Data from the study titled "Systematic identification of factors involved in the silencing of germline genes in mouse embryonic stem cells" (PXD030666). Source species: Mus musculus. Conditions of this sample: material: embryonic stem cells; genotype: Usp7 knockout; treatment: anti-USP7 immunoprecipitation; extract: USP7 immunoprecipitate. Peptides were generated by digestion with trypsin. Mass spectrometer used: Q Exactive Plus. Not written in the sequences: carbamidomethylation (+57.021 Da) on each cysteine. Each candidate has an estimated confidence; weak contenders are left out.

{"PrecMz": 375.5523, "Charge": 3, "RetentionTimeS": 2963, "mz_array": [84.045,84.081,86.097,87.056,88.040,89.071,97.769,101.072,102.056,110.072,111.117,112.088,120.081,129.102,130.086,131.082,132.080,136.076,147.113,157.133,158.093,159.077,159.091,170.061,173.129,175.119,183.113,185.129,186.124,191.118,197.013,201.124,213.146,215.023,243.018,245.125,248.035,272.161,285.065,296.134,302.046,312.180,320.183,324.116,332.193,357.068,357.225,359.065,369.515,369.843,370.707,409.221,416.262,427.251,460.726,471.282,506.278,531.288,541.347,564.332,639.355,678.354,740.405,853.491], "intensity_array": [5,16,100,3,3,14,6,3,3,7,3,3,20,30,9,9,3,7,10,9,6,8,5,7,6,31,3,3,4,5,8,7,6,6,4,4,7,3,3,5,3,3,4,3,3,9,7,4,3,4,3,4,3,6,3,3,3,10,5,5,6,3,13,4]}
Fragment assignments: y1 +K at 147.11, y2^2 +N at 131.08, y3 +A at 332.19, y6 +GHL at 639.36, y6^2 at 320.18, y7 +T at 740.41, y7^2 at 370.71, y8 +L at 853.49, y8^2 at 427.25, y10^2 +SA at 506.28, b2 +IS at 201.12, b3 +A at 272.16, y1-H2O at 129.10, y1-NH3 at 130.09, b2-H2O at 183.11, a2 at 173.13, int. TGH at 296.13, int. LTGH at 409.22, imm. K-NH3 at 84.08, imm. L/I at 86.10, imm. N at 87.06, imm. H at 110.07
Likeliest peptide: ISALTGHLANK (confidence 99%)
Mods: none
Calculated monoisotopic mass: 1123.6350 Da
Error: +0.1 ppm
Intensity explained: 50%
Taxon: Mus musculus
Residues whose order the peaks leave open: G6-L8